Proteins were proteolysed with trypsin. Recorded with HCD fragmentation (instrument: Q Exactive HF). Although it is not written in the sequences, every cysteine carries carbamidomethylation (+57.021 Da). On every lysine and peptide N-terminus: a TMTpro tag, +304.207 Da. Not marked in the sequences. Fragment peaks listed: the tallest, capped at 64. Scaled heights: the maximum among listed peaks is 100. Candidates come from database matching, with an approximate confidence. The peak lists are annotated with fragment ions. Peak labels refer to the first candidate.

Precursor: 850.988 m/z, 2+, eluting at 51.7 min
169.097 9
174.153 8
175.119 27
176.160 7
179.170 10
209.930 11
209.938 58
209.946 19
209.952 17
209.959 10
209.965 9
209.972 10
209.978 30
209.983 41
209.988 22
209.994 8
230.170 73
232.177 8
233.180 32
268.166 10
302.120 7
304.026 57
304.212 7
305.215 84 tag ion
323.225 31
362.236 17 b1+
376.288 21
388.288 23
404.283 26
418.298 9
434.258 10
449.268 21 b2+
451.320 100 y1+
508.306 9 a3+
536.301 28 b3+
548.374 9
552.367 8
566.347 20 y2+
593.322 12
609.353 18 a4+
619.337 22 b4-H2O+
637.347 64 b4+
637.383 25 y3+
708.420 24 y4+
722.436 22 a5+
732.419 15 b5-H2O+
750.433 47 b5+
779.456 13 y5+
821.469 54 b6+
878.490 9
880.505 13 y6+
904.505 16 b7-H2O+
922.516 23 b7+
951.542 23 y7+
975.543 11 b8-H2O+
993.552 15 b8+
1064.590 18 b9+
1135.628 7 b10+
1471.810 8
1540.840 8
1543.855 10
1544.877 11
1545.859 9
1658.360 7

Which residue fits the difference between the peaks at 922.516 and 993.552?
Taking the difference yields 71.036, in agreement with alanine (A), residue mass 71.037.

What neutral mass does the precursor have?
Applying (m/z − 1.00728) × 2 yields 1699.961 Da.

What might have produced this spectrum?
{"GSSTIATAAADK": "99%"}

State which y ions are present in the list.
y1, y2, y3, y4, y5, y6 and y7.

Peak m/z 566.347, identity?
The peak at m/z 566.347 belongs to y2+, i.e. the last 2 residues (DK), charge 1+.

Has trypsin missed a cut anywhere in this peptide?
The peptide contains none.

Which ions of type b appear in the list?
b1, b2, b3, b4, b5, b6, b7, b8, b9 and b10.